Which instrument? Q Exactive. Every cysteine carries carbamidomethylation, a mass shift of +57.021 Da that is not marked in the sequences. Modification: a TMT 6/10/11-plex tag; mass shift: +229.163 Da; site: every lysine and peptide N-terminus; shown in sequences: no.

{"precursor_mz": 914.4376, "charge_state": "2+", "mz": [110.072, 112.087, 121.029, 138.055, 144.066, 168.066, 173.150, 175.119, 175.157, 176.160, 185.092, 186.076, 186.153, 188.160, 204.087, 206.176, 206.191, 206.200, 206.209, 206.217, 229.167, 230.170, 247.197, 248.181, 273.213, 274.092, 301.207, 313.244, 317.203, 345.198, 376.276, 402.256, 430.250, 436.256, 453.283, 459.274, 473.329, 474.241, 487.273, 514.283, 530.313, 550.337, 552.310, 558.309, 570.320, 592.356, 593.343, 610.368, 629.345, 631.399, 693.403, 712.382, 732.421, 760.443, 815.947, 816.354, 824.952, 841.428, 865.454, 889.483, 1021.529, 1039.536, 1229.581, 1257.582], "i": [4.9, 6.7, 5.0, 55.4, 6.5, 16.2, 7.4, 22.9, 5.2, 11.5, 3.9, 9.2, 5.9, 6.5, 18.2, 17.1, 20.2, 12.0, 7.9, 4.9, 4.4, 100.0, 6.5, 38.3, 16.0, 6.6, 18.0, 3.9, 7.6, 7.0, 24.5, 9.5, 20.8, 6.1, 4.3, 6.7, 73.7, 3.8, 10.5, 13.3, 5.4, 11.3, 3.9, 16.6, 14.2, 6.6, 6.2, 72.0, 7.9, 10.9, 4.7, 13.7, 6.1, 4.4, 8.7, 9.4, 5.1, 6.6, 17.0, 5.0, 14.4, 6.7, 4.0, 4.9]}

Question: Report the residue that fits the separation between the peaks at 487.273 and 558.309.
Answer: A difference of 71.036 is observed; it matches alanine (A), residue mass 71.037.

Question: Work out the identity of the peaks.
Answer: 376.276: y1 +K | 473.329: y2 +P | 631.399: y4 +GT | 760.443: y5 +E | 889.483: y6 +E | 301.207: b1 +A | 430.250: b2 +E | 487.273: b3 +G | 558.309: b4 +A | 629.345: b5 +A | 712.382: b6-H3PO4 | 841.428: b7-H3PO4 | 1257.582: b11-H3PO4 | 273.213: a1 | 402.256: a2 | 459.274: a3 | 530.313: a4 | 865.454: precursor-H3PO4++ | 230.170: cleaved tag

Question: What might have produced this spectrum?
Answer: AEGAAT(ph)EEEGTPK
How sure: firm
Other contenders: none

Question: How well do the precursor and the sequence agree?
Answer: The calculated value is m/z 914.4425, and the resulting error is -5.4 ppm.

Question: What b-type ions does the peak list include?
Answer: b1, b2, b3, b4 and b5.

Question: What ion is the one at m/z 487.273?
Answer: What appears at m/z 487.273 is b3, namely the first 3 residues (AEG), charge 1+.